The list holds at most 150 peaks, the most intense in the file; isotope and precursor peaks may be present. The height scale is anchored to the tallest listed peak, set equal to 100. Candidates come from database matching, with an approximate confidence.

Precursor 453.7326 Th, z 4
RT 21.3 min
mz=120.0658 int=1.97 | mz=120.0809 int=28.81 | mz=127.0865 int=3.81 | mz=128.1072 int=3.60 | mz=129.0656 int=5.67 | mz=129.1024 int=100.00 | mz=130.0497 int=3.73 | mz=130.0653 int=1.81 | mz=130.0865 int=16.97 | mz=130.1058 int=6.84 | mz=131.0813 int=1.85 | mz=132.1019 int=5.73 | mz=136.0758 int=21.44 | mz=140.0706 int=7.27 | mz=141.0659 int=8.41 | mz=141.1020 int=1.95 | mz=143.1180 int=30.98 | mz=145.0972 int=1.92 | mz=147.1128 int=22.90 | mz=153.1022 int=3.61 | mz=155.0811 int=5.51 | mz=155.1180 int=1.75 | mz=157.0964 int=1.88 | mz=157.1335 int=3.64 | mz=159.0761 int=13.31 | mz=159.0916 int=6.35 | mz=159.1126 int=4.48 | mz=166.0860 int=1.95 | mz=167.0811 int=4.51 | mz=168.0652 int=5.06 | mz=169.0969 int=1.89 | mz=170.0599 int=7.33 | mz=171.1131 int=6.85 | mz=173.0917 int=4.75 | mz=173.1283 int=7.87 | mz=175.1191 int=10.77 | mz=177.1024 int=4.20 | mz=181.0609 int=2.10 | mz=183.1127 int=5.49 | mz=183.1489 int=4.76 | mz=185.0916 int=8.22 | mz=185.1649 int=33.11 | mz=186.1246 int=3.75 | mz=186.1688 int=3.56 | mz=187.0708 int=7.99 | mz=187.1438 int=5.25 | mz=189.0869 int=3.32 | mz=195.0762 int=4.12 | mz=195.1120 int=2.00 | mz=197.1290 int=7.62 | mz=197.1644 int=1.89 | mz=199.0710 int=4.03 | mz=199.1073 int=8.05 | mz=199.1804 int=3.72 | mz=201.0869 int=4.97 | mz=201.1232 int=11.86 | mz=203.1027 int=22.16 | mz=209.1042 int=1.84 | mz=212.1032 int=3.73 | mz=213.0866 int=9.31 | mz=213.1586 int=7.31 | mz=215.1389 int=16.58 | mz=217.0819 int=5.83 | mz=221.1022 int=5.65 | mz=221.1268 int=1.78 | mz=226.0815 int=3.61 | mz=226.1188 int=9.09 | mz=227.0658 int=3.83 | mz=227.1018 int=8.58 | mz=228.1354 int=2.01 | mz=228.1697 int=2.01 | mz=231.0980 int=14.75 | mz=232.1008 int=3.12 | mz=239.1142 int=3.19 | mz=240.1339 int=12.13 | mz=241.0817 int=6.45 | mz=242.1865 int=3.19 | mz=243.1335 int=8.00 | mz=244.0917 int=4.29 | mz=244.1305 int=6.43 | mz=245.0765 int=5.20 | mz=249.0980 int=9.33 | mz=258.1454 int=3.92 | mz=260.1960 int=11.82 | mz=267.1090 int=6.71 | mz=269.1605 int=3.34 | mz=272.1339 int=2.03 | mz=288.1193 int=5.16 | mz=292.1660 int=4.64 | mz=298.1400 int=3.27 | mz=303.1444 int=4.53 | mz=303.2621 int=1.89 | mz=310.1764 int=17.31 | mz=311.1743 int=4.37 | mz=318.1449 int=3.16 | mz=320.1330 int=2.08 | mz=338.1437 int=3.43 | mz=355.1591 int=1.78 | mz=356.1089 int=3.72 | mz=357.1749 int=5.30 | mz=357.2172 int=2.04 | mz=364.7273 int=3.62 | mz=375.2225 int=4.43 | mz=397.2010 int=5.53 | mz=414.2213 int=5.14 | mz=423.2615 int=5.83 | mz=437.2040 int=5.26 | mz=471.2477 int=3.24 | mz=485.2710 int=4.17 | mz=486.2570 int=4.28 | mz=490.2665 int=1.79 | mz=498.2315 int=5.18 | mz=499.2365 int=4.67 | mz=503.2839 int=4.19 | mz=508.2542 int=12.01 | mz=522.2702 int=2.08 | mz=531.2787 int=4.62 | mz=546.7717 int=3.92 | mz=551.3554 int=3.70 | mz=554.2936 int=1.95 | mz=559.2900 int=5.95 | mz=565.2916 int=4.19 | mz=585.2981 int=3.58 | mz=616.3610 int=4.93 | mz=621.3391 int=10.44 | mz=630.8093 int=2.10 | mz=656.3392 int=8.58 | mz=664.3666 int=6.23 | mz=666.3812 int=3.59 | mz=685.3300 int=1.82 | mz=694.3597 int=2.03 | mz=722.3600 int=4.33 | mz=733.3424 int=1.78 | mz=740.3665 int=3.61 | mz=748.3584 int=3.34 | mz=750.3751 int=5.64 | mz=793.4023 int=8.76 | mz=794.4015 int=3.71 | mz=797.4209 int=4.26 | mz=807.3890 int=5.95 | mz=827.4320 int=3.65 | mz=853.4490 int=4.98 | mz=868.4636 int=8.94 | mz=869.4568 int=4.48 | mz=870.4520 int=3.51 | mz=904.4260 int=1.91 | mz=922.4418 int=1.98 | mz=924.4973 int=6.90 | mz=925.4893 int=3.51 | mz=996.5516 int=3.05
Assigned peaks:
ion	m/z
y1 +K	147.11
y2 +Y	310.18
y3 +I	423.26
y4 +K	551.36
y5 +D	666.38
y6 +M	797.42
y7 +A	868.46
y8 +K	996.55
y11^2+ +EDE	685.33
b2 +IV	213.16
b9^2+	508.25
y1-18	129.10
y1-17	130.09
y2-18	292.17
y8-17^2+	490.27
y9-18^2+	554.29
a2	185.16
imm. Y	136.08
a2 isotope	186.17
Proposed sequence: IVTEEDEKAMDKIYK, 99%
Mods: none
Error: -0.5 ppm
Share of listed intensity explained: 28%
Bond coverage: 10 of 14
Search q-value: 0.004
Neutral mass: 1810.901 Da
Stretches of unproven order: I1-V2, T3-E4, E5-E7

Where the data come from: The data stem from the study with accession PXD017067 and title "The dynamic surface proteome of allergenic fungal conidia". The sample: organism: Alternaria alternata; material: resting conidia. The protein sample was treated with trypsin for digestion. For these measurements the instrument was Q Exactive.